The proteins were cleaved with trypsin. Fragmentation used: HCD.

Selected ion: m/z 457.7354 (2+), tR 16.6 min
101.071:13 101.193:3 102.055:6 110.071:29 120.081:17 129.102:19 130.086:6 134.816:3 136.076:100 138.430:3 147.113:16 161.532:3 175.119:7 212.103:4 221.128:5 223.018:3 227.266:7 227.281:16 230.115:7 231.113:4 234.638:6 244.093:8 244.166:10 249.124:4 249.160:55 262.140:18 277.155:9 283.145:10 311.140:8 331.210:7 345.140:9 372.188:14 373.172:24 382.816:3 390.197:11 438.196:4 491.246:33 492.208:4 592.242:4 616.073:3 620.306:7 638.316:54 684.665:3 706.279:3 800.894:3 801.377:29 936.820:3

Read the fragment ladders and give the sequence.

Neutral mass 913.456 Da (precursor m/z 457.7354, 2+).

Start at 19.018 (water plus a proton) and follow the y series from the C-terminus:
y1 147.113: +128.095 = K
y2 262.140: +115.027 = D
y3 390.197: +128.057 = Q
y4 491.246: +101.049 = T
y5 638.316: +147.070 = F
y6 801.377: +163.061 = Y
What is left from the last y ion to MH+: 113.09 = L/I

So the match is IYFTQDK, and its mass works out to 913.455 Da. Telling L from I takes more than these masses.

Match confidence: secure
Matched peaks: 147.113 -> y1+, 262.140 -> y2+, 390.197 -> y3+, 491.246 -> y4+, 638.316 -> y5+, 801.377 -> y6+, 277.155 -> b2+, 129.102 -> y1-H2O+, 130.086 -> y1-NH3+, 372.188 -> y3-H2O+, 373.172 -> y3-NH3+, 620.306 -> y5-H2O+, 249.160 -> a2+, 212.103 -> internal TQ-H2O, 221.128 -> internal FT-CO, 230.115 -> internal TQ, 231.113 -> internal FT-H2O, 244.093 -> internal QD, 249.124 -> internal FT, 283.145 -> internal YF-CO, 311.140 -> internal YF, 345.140 -> internal TQD, 492.208 -> internal FTQD, 101.071 -> Imm-Q, 120.081 -> Imm-F, 136.076 -> Imm-Y